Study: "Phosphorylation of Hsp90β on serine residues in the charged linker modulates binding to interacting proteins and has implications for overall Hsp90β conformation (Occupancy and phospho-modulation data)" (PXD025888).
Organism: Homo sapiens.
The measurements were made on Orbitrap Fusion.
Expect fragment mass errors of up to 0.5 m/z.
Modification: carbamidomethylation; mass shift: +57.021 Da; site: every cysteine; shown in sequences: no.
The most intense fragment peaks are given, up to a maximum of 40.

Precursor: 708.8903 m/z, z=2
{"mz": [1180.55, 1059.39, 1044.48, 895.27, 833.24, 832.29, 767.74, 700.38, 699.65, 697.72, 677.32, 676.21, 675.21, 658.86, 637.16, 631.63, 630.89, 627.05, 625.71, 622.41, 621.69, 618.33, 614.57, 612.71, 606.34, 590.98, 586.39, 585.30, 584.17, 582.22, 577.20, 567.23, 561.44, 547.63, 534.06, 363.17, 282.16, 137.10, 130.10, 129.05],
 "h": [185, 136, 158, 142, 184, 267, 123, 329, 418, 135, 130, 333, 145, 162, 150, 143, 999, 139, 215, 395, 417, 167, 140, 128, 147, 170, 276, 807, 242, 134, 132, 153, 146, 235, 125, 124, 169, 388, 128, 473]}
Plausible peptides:
1) GVPGHAVVDHR(+10.01)PR(+10.01) (confident)
Monoisotopic mass: 1415.7649 Da
Cleavages seen: 5 of 12
Organism: Homo sapiens
Fragment ions: y11^2 (630.89); y4 (585.30); a2 (129.05); p-H2O^2 (699.65); y4+i (586.39); b9 (832.29); b9+i (833.24); y2 (282.16); b7 (618.33); y4-H2O (567.23); y10^2 (582.22)